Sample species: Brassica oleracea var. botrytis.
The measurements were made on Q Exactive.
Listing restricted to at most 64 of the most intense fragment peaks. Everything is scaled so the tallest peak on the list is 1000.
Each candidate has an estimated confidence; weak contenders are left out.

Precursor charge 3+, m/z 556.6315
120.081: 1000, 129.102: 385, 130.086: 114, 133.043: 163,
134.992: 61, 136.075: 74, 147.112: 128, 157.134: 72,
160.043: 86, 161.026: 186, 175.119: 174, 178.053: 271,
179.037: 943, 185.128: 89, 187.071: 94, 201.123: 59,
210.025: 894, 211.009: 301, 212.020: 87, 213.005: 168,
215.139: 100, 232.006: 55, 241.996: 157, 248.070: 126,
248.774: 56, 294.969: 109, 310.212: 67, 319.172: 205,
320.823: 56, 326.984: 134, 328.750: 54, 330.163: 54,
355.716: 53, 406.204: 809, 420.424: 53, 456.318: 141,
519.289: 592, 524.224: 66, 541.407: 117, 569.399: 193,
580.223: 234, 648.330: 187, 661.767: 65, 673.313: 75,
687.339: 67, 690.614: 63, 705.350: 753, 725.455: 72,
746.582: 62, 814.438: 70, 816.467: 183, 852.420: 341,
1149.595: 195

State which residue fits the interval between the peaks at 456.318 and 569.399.
The difference is 113.081, which corresponds to leucine or isoleucine (L/I), residue mass 113.084.

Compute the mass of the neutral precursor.
Take the m/z, subtract 1.00728, multiply what remains by 3, and you get 1666.873 Da.

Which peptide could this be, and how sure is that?
KITLISC[Carbamidomethyl]FGEISGSR
ID confidence: very high, 99%

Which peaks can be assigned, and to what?
120.081 imm(F) | 133.043 imm(C(cam)) | 175.119 y1 | 187.071 int(GE) | 201.123 int(IS) | 215.139 int(IT) | 248.070 int(SC[Carbamidomethyl]) | 319.172 y3 | 330.163 int(EIS) | 406.204 y4 | 456.318 b4 | 519.289 y5 | 541.407 a5 | 569.399 b5 | 648.330 y6 | 687.339 y7-H2O | 705.350 y7 | 816.467 b7 | 852.420 y8 | 1149.595 b10

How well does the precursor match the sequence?
The theoretical value, m/z 556.6310, yields a relative error of +0.9 ppm.